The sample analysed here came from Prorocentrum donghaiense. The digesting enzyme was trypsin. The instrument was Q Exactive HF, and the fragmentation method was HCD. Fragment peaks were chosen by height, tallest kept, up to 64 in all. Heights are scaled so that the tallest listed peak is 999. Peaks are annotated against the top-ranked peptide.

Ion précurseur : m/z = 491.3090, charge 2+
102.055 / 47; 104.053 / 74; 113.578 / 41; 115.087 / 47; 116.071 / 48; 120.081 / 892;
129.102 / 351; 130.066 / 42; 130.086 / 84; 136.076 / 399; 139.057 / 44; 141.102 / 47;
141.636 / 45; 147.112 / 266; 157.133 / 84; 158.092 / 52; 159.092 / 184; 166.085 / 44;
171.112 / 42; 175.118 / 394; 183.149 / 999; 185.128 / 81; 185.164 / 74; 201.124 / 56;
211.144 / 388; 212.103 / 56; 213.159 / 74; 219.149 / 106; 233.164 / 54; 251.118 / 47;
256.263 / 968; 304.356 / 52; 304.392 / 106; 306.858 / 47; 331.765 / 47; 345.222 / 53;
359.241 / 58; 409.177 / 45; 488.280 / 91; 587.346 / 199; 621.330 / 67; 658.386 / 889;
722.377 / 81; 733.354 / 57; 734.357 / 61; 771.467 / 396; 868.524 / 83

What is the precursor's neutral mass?
First m/z − 1.00728, then × 2: 980.603 Da.

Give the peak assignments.
175.118 -> y1 +R, 359.241 -> y3 +AL, 488.280 -> y4 +E, 587.346 -> y5 +V, 658.386 -> y6 +A, 771.467 -> y7 +I, 868.524 -> y8 +P, 211.144 -> b2 +LP, 158.092 -> y1-NH3, 183.149 -> a2, 157.133 -> internal IA-CO, 171.112 -> internal AV, 185.128 -> internal IA, 102.055 -> immonium E

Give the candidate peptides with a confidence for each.
LPIAVEALR
P(correct): 0.99

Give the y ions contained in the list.
y1, y3, y4, y5, y6, y7 and y8.